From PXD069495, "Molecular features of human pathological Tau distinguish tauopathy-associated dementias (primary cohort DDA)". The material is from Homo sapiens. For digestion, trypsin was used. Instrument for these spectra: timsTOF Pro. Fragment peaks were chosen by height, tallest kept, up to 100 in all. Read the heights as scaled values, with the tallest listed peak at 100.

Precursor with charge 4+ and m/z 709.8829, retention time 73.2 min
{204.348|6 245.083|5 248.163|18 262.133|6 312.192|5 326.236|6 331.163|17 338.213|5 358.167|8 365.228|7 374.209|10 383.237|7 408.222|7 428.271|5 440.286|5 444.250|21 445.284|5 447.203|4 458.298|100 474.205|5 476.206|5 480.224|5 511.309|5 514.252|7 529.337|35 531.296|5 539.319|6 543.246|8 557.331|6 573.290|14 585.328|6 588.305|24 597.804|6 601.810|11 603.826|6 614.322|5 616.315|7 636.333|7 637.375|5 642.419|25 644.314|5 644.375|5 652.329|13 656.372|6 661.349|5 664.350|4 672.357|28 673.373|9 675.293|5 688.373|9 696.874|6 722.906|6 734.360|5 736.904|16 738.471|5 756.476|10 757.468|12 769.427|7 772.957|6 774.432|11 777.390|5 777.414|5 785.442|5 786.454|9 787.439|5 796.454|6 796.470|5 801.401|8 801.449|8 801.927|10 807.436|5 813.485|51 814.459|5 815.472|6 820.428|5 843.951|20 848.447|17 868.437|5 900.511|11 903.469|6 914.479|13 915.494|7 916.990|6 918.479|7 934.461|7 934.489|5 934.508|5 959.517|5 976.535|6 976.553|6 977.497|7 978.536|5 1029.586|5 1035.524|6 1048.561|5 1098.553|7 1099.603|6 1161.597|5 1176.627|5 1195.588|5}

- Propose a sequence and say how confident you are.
  #1 SKDIEVLEGKPIYVDC[+71.0371]YGNLAPLTK: 0.99

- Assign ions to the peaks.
  y2	248.163
y4	458.298
y5	529.337
y6	642.419
y8	813.485
y9	976.553
b3	331.163
b4	444.250
b5	573.290
b6	672.357
b7	785.442
b8	914.479
b10	1099.603
b13^2	736.904
b15^2	843.951
y4-H2O	440.286
y8-NH3	796.454
y9-NH3	959.517
internal PLT	312.192
internal PIY	374.209
internal PIYVD	588.305
Another precursor seems to contribute: EIIEQGIDLFNK [z=2] - y3 408.222, y5 636.333, y8 934.508, y10 1176.627